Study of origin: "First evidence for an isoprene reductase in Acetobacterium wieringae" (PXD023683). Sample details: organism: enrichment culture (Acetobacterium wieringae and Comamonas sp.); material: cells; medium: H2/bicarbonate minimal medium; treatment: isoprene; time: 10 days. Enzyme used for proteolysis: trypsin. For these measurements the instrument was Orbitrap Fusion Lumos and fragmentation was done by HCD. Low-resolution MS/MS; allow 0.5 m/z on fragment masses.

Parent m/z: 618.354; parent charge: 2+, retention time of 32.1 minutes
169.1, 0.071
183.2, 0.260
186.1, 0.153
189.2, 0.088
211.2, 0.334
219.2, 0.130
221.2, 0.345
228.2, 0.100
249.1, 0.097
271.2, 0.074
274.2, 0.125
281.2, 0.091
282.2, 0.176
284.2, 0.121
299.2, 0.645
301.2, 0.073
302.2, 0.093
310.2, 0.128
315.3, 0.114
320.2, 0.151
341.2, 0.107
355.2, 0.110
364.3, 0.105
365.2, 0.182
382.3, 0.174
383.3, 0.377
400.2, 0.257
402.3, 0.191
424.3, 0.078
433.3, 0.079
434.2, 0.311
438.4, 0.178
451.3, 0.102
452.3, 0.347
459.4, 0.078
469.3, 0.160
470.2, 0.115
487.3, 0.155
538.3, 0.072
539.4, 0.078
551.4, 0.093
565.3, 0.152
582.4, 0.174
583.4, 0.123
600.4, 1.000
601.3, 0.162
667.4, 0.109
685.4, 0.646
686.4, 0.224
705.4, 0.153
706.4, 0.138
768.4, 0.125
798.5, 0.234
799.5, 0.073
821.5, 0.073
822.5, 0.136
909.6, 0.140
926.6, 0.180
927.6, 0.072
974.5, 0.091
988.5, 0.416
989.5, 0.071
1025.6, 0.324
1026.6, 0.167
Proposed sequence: PLVQLPADSPAK, very strong, 99%
Mods: none
Theoretical neutral mass: 1234.6921 Da
Bond coverage: 6 of 11
Measured neutral mass: 1234.693 Da
Annotated peaks:
169.1, 0.071 ?
183.2, 0.260 a2
186.1, 0.153 ?
189.2, 0.088 ?
211.2, 0.334 b2
219.2, 0.130 ?
221.2, 0.345 ?
228.2, 0.100 ?
249.1, 0.097 ?
271.2, 0.074 ?
274.2, 0.125 ?
281.2, 0.091 ?
282.2, 0.176 ?
284.2, 0.121 ?
299.2, 0.645 ?
301.2, 0.073 ?
302.2, 0.093 ?
310.2, 0.128 b3
315.3, 0.114 y3
320.2, 0.151 ?
341.2, 0.107 ?
355.2, 0.110 ?
364.3, 0.105 ?
365.2, 0.182 ?
382.3, 0.174 ?
383.3, 0.377 ?
400.2, 0.257 ?
402.3, 0.191 y4
424.3, 0.078 ?
433.3, 0.079 ?
434.2, 0.311 ?
438.4, 0.178 b4
451.3, 0.102 ?
452.3, 0.347 ?
459.4, 0.078 ?
469.3, 0.160 ?
470.2, 0.115 ?
487.3, 0.155 ?
538.3, 0.072 ?
539.4, 0.078 ?
551.4, 0.093 b5
565.3, 0.152 ?
582.4, 0.174 ?
583.4, 0.123 ?
600.4, 1.000 ?
601.3, 0.162 ?
667.4, 0.109 y7-H2O
685.4, 0.646 y7
686.4, 0.224 y7 isotope
705.4, 0.153 ?
706.4, 0.138 ?
768.4, 0.125 ?
798.5, 0.234 y8
799.5, 0.073 y8 isotope
821.5, 0.073 ?
822.5, 0.136 ?
909.6, 0.140 ?
926.6, 0.180 y9
927.6, 0.072 y9 isotope
974.5, 0.091 ?
988.5, 0.416 ?
989.5, 0.071 ?
1025.6, 0.324 y10
1026.6, 0.167 y10 isotope